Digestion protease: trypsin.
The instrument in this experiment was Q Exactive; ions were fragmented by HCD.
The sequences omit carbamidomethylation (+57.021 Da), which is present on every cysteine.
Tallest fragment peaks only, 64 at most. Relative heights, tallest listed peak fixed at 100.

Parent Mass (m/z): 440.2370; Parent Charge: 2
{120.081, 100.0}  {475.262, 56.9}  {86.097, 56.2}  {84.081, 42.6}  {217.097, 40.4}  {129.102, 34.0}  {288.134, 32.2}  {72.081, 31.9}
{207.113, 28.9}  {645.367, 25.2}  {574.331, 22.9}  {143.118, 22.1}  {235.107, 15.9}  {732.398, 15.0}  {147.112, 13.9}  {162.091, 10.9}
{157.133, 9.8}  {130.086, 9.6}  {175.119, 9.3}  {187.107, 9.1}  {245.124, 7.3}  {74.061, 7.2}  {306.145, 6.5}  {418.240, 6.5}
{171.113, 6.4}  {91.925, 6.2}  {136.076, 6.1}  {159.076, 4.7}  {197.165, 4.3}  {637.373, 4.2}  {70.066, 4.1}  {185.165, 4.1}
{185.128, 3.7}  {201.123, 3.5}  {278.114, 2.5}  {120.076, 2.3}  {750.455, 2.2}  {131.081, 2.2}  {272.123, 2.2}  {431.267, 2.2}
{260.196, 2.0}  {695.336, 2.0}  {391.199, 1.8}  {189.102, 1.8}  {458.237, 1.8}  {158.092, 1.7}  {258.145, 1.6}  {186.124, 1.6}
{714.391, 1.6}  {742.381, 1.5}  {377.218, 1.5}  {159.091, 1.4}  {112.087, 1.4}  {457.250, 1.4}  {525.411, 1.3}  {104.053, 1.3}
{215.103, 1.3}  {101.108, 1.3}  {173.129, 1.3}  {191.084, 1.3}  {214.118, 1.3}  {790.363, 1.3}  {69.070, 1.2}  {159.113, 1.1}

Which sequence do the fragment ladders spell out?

With a charge of 2+, the precursor at m/z 440.2370 amounts to 878.459 Da as a neutral molecule.

y ladder from the C-terminus, baseline water + proton = 19.018:
y1 175.119: +156.101 = R
y? 418.240: +243.121 = a gap that may be D + K, or R + S (this step gives no order)
y? 475.262: +57.022 = G
y? 574.331: +99.069 = V
y? 645.367: +71.036 = A
y? 732.398: +87.031 = S
End of the y ladder to MH+: 147.07 = F

b fragments, read from the N-terminus, starting with one proton (1.007):
b2 235.107: +234.100 = a gap that may be A + Y, or F + S, or H + P (this step gives no order)
b3 306.145: +71.038 = A

Reading, N- to C-terminus: FSAVG{243.121}R (unresolved stretches are given as masses).

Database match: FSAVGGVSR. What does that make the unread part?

243.121 = GVS (calculated 243.122)
Peptide mass: 878.461 Da (calculated).

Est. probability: 99%
Labelled peaks: 175.119 [y1+] | 418.240 [y4+] | 475.262 [y5+] | 574.331 [y6+] | 645.367 [y7+] | 732.398 [y8+] | 235.107 [b2+] | 306.145 [b3+] | 158.092 [y1-NH3+] | 245.124 [y2-NH3+] | 457.250 [y5-H2O+] | 458.237 [y5-NH3+] | 714.391 [y8-H2O+] | 217.097 [b2-H2O+] | 288.134 [b3-H2O+] | 207.113 [a2+] | 131.081 [internal SA-CO] | 143.118 [internal AV-CO] | 159.076 [internal SA] | 159.113 [internal VS-CO] | 171.113 [internal AV] | 187.107 [internal VS] | 214.118 [internal VGG] | 258.145 [internal SAV] | 72.081 [immonium V] | 112.087 [immonium R-NH3] | 120.081 [immonium F]